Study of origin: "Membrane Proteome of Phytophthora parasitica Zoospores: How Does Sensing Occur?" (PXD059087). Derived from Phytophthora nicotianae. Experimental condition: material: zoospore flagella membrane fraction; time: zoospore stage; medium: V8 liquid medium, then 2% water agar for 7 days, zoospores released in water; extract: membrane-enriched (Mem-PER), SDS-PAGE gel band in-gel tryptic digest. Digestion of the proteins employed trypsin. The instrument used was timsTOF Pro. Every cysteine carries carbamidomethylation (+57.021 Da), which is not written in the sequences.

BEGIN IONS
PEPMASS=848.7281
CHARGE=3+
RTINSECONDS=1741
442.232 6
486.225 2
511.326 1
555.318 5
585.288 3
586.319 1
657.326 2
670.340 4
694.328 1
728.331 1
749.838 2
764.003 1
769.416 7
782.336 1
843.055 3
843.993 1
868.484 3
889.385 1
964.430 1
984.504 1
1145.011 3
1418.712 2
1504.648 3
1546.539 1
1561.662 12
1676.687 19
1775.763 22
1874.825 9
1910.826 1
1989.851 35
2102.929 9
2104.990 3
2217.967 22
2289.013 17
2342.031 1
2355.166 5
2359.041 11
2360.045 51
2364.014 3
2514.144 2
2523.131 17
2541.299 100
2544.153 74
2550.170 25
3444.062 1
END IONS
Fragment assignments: y13 at 1504.648 | y14 at 1561.662 | y15 at 1676.687 | y16 at 1775.763 | y17 at 1874.825 | y18 at 1989.851 | y19 at 2102.929 | y20 at 2217.967 | y21 at 2289.013 | y21++ at 1145.011 | y22 at 2360.045 | b5 at 442.232 | b6 at 555.318 | b7 at 670.340 | b8 at 769.416 | b9 at 868.484 | y22-H2O at 2342.031 | prec-NH3+++ at 843.055 | prec at 2544.153
Putative peptide: AIAADIDVVDGPN[-17.0265]DEGEM[+15.9949]FERPGK
Probability: 20%
Alternatives: AIAADIDVVDGPN[-17.0265]DEGEMFERP[+15.9949]GK, probability 10%